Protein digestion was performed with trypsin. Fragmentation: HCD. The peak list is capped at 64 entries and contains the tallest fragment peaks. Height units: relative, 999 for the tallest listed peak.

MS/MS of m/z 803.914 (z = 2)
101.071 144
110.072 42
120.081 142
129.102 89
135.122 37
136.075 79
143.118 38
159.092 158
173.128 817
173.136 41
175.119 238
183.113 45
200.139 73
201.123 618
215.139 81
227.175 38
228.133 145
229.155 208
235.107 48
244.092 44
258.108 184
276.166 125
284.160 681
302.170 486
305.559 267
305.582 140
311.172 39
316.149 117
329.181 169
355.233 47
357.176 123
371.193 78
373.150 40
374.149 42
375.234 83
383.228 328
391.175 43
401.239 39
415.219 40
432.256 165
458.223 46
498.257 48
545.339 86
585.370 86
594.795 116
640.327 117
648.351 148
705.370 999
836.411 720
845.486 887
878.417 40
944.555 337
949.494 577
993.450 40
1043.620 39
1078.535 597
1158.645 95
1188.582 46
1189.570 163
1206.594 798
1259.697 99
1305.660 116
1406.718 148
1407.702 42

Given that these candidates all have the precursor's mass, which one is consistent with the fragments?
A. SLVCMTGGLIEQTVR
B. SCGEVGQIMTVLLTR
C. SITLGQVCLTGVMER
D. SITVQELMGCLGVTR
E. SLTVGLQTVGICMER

D. b and y ions matched in the spectrum: 4 for A, 2 for B, 5 for C, 16 for D and 7 for E.

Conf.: strong
Peak identities:
* 101.071 = Q immonium
* 173.128 = a2
* 175.119 = y1
* 183.113 = b2-H2O
* 200.139 = VQ-CO internal
* 201.123 = b2
* 215.139 = IT internal
* 228.133 = VQ internal
* 258.108 = QE internal
* 276.166 = y2
* 284.160 = b3-H2O
* 302.170 = b3
* 311.172 = TVQ-H2O internal
* 329.181 = TVQ internal
* 357.176 = VQE internal
* 371.193 = QEL internal
* 375.234 = y3
* 383.228 = b4-H2O
* 401.239 = b4
* 432.256 = y4
* 458.223 = TVQE internal
* 545.339 = y5
* 594.795 = y11-H2O²⁺
* 640.327 = b6-H2O
* 648.351 = y6
* 705.370 = y7
* 836.411 = y8
* 949.494 = y9
* 1078.535 = y10
* 1188.582 = y11-H2O
* 1189.570 = y11-NH3
* 1206.594 = y11
* 1305.660 = y12
* 1406.718 = y13